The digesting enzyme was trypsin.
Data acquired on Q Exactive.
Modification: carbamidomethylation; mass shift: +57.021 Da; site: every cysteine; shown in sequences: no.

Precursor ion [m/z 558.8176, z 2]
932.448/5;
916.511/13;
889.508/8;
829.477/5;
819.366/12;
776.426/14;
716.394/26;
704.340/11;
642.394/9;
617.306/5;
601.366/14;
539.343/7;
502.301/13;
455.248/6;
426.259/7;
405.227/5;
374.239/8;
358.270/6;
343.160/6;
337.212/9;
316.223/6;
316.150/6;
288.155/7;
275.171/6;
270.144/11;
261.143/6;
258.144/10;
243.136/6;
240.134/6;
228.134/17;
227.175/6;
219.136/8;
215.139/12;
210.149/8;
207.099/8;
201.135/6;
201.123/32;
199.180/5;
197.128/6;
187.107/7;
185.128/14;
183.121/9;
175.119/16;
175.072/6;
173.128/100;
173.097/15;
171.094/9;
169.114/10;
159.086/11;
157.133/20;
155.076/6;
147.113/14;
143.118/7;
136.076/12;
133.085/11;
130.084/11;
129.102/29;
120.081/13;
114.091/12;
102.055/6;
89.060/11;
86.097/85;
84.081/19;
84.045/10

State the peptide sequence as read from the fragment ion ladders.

The precursor at m/z 558.8176 with charge 2+ has a neutral mass of 1115.621 Da.

Starting from water plus a proton (19.018), the y series reads from the C-terminus:
y1 147.113: +128.095 = K
y2 275.171: +128.058 = Q
y3 374.239: +99.068 = V
y(n) 502.301: +128.062 = possibly Q, or A + G (order not shown)
y(n) 601.366: +99.065 = V
y(n) 716.394: +115.028 = D
y(n) 829.477: +113.083 = L/I
y(n) 916.511: +87.034 = S
Between the last y ion and the whole peptide (MH+): 200.12 = possibly L/I + S, or T + V (order not shown)

Starting from a proton (1.007), the b series reads from the N-terminus:
b2 201.123: +200.116 = possibly L/I + S, or T + V (order not shown)
b3 288.155: +87.032 = S

From these steps alone: [200.116]SLDV[128.062]VQK. Leu and Ile weigh the same, so both are written L.

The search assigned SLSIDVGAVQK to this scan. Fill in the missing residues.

SL accounts for the 200.116 gap (calc. 200.116).
GA accounts for the 128.062 gap (calc. 128.059).
Whole peptide: calculated 1115.619 Da, measured 1115.621.

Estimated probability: 99%
Matched peaks: [(84.05, "immonium Q-NH3"), (84.08, "immonium K-NH3"), (86.10, "immonium L/I"), (129.10, "y1-H2O+"), (130.08, "y1-NH3+"), (147.11, "y1+"), (173.13, "a2+"), (201.12, "b2+"), (228.13, "internal VQ"), (243.14, "y5-NH3++"), (258.14, "y2-NH3+"), (270.14, "b3-H2O+"), (275.17, "y2+"), (288.16, "b3+"), (316.15, "internal SID"), (343.16, "internal DVGA"), (374.24, "y3+"), (502.30, "y5+"), (601.37, "y6+"), (716.39, "y7+"), (829.48, "y8+"), (916.51, "y9+")]
Likely co-fragmented peptide: ALIDSPDMVR/2 at m/z 558.79, with y1+ 175.12, b2+ 185.13, y3+ 405.23, y5+ 617.31, y6+ 704.34, y7+ 819.37, y8+ 932.45